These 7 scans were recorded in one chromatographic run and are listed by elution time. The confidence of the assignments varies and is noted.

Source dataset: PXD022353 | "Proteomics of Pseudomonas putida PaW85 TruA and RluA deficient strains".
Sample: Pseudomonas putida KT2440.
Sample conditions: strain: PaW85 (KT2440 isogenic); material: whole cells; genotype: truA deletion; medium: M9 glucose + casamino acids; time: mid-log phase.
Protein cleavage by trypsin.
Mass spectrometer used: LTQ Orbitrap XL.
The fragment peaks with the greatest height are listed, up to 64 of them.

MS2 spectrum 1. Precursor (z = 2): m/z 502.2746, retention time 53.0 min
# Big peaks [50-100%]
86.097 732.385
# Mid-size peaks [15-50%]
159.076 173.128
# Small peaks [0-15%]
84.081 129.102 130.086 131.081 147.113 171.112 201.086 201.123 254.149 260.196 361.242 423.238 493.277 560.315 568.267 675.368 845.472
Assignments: 84.081 [imm(K-NH3)] | 86.097 [imm(L/I)] | 129.102 [y1-H2O] | 130.086 [y1-NH3] | 131.081 [a2] | 147.113 [y1] | 159.076 [b2] | 171.112 [LG internal] | 173.128 [SL-CO internal] | 201.123 [SL internal] | 254.149 [b3-H2O] | 260.196 [y2] | 361.242 [y3] | 423.238 [y8++] | 675.368 [y6] | 732.385 [y7] | 845.472 [y8]
Top hit: ASLGGEQTIK (confidence 70%); or ASLGGEQTLK (confidence 30%)
These differ only by I and L, which have the same mass.
Neutral mass: 1002.535 Da

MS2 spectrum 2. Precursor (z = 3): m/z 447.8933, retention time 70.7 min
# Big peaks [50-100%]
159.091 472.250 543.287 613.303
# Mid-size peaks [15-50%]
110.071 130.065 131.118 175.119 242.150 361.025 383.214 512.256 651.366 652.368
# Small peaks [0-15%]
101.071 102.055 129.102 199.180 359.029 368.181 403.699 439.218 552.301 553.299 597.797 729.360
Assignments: 102.055 [imm(E)] | 110.071 [imm(H)] | 159.091 [imm(W)] | 175.119 [y1] | 383.214 [y3] | 472.250 [b4] | 512.256 [y4] | 543.287 [b5] | 613.303 [y5] | 729.360 [b6]
Top hit: RLSDAWTEHAR (confidence 99%)
Mods: none | Calculated mass: 1340.6585 Da | Bond coverage: 6 of 10 | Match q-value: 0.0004 | From protein: Uncharacterized protein (PP_5526, A0A140FW80) | Location: 139-149 | Neutral mass: 1340.658 Da | Residues whose order the peaks leave open: R1-D4, H9-A10

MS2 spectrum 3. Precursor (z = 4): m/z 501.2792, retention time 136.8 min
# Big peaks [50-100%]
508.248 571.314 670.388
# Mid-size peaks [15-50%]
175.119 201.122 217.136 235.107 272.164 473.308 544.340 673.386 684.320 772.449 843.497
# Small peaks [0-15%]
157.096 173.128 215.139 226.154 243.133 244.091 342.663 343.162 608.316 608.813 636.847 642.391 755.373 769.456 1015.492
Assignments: 226.154 [PK internal] | 244.091 [QD internal] | 343.162 [VQD internal] | 473.308 [y4] | 544.340 [y5] | 571.314 [b5] | 608.316 [y11-H2O++] | 608.813 [y11-NH3++] | 642.391 [a6] | 670.388 [b6] | 673.386 [y6] | 769.456 [b7] | 772.449 [y7] | 843.497 [y8]
Top hit: SDRLVVVQDFAVEAPKTK (confidence 90%)
Mods: none | Calculated mass: 2001.0895 Da | Bond coverage: 8 of 17 | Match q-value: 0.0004 | From protein: Large ribosomal subunit protein uL4 (rplD, Q88QN4) | Location: 114-131 | Neutral mass: 2001.088 Da | Residues whose order the peaks leave open: S1-V5, Q8-F10, P15-K18

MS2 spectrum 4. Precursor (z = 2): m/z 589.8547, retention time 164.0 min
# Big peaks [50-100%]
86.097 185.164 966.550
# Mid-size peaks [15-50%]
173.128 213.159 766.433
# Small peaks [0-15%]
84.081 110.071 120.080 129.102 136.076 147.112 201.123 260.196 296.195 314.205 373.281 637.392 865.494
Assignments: 84.081 [imm(K-NH3)] | 86.097 [imm(L/I)] | 129.102 [y1-H2O] | 136.076 [imm(Y)] | 147.112 [y1] | 173.128 [TV-CO internal] | 185.164 [a2] | 201.123 [TV internal] | 213.159 [b2] | 260.196 [y2] | 296.195 [b3-H2O] | 314.205 [b3] | 373.281 [y3] | 637.392 [y5] | 766.433 [y6] | 865.494 [y7] | 966.550 [y8]
Top hit: VLTVEYTLLK (confidence 99%)
Mods: none | Calculated mass: 1177.6958 Da | Bond coverage: 7 of 9 | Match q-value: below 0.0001 | From protein: Dual-specificity RNA methyltransferase RlmN (rlmN, Q88PK0) | Location: 264-273 | Neutral mass: 1177.695 Da | Residues whose order the peaks leave open: V1-L2, Y6-T7

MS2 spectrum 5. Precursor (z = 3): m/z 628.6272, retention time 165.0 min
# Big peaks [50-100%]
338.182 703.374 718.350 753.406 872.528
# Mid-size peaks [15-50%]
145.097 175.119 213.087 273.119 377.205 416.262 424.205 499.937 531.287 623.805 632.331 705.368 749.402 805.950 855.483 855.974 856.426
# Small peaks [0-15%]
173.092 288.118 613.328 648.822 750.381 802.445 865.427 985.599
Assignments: 175.119 [y1] | 338.182 [y2] | 424.205 [y7-H2O++] | 623.805 [y10++] | 718.350 [y6] | 750.381 [y13++] | 856.426 [y15++] | 865.427 [y7]
Top hit: GDPDGPVPFHFPAPDYR (confidence 90%)
Mods: none | Calculated mass: 1882.8638 Da | Bond coverage: 7 of 16 | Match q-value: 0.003 | From protein: Intermembrane phospholipid transport system ATP-binding protein MlaF (mlaF, Q88P94) | Location: 246-262 | Neutral mass: 1882.860 Da | Residues whose order the peaks leave open: G1-D2, P3-D4, G5-V7, P8-H10, P12-D15

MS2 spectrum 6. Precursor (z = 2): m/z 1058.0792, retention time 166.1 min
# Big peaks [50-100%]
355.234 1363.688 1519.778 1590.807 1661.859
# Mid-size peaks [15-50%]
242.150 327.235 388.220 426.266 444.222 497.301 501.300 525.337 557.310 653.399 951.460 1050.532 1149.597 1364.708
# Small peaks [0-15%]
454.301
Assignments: 242.150 [b3] | 327.235 [a4] | 355.234 [b4] | 454.301 [b5] | 525.337 [b6] | 653.399 [b8] | 951.460 [y9] | 1050.532 [y10] | 1149.597 [y11] | 1363.688 [y13] | 1519.778 [y15] | 1590.807 [y16] | 1661.859 [y17]
Top hit: VAALVAAGVDVVVVDTAHGHSK (confidence 90%)
Mods: none | Calculated mass: 2114.1484 Da | Bond coverage: 10 of 21 | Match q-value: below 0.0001 | From protein: Inosine-5'-monophosphate dehydrogenase (guaB, Q88P22) | Location: 233-254 | Neutral mass: 2114.144 Da | Residues whose order the peaks leave open: V1-A3, D10-V11, V14-K22

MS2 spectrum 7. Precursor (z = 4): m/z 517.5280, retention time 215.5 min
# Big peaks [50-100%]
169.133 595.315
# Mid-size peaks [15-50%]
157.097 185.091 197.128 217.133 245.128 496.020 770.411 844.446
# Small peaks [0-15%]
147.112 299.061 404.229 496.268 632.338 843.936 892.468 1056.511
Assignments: 147.112 [y1] | 157.097 [a2] | 169.133 [PV-CO internal] | 185.091 [b2] | 197.128 [PV internal] | 217.133 [PF-CO internal] | 245.128 [PF internal] | 404.229 [y3] | 595.315 [y15+++] | 632.338 [y5] | 770.411 [b7] | 843.936 [y14++] | 892.468 [y15++] | 1056.511 [y9]
Top hit: SPVPFLEKLASEHLDWAK (confidence 90%)
Mods: none | Calculated mass: 2066.0837 Da | Bond coverage: 8 of 17 | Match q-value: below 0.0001 | From protein: 6-phosphogluconolactonase (pgl, Q88P30) | Location: 59-76 | Neutral mass: 2066.083 Da | Residues whose order the peaks leave open: S1-P2, F5-E7, K8-L9, A10-H13, L14-D15, W16-A17